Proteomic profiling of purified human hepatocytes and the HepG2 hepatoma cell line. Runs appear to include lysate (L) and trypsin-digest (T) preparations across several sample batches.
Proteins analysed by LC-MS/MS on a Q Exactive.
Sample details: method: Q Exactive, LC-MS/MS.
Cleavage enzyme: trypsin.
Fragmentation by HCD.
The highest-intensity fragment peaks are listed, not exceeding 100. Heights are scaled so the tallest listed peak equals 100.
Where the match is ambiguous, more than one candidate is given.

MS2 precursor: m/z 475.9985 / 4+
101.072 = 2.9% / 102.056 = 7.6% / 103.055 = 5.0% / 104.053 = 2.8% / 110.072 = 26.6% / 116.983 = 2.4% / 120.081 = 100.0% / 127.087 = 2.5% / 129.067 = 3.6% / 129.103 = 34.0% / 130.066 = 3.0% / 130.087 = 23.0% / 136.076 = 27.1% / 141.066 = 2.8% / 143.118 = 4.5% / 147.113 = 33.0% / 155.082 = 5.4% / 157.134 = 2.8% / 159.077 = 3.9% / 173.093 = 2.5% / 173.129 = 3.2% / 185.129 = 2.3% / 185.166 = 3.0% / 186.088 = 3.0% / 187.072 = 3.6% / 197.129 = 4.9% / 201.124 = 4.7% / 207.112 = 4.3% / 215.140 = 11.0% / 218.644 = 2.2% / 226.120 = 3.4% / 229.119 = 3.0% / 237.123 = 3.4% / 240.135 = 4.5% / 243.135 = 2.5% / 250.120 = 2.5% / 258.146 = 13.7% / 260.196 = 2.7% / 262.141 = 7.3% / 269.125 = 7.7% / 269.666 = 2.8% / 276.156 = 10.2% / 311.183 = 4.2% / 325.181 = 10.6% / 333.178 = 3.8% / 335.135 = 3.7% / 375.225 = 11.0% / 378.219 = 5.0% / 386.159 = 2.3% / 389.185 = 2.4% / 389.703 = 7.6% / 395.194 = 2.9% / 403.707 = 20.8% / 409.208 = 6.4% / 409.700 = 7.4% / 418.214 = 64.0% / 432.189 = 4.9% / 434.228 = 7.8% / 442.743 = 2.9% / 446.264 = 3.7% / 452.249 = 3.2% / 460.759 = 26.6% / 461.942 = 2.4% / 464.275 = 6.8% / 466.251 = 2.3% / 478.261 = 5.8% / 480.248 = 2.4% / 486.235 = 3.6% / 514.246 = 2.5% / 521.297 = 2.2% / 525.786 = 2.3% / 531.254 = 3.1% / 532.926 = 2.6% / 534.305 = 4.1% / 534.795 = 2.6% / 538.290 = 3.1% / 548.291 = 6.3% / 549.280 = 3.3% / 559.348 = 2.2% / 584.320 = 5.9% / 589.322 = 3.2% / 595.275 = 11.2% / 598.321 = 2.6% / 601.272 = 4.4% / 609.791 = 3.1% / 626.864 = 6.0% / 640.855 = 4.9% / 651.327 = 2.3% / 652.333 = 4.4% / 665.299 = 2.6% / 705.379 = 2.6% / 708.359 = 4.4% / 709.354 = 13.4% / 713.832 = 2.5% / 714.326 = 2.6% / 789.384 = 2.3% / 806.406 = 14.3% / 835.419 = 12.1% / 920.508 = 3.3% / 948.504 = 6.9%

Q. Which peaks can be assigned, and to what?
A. 101.072 = Q immonium; 102.056 = E immonium; 110.072 = H immonium; 120.081 = F immonium; 127.087 = PG-CO internal; 129.103 = y1-H2O; 130.087 = y1-NH3; 136.076 = Y immonium; 147.113 = y1; 155.082 = PG internal; 159.077 = EG-CO internal; 186.088 = GQ internal; 187.072 = EG internal; 201.124 = VE-CO internal; 229.119 = VE internal; 258.146 = y2-H2O; 269.125 = PGN internal; 276.156 = y2; 325.181 = b6(2+); 335.135 = GNY internal; 375.225 = y3; 389.703 = b7(2+); 395.194 = y7-NH3(2+); 403.707 = y7(2+); 409.208 = b8-H2O(2+); 409.700 = b8-NH3(2+); 418.214 = b8(2+); 432.189 = PGNY internal; 446.264 = b4-H2O; 464.275 = b4; 521.297 = b5; 538.290 = y4; 548.291 = b10(2+); 652.333 = y5; 709.354 = y6; 789.384 = y7-NH3; 806.406 = y7; 835.419 = b8; 920.508 = a9; 948.504 = b9

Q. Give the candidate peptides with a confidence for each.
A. GRLHGQEGLFPGNYVEK
Confidence: high, 99%

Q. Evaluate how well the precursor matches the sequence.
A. Expected m/z 475.9971; deviation +3.0 ppm.

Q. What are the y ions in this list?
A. y1, y2, y3, y4, y5, y6 and y7.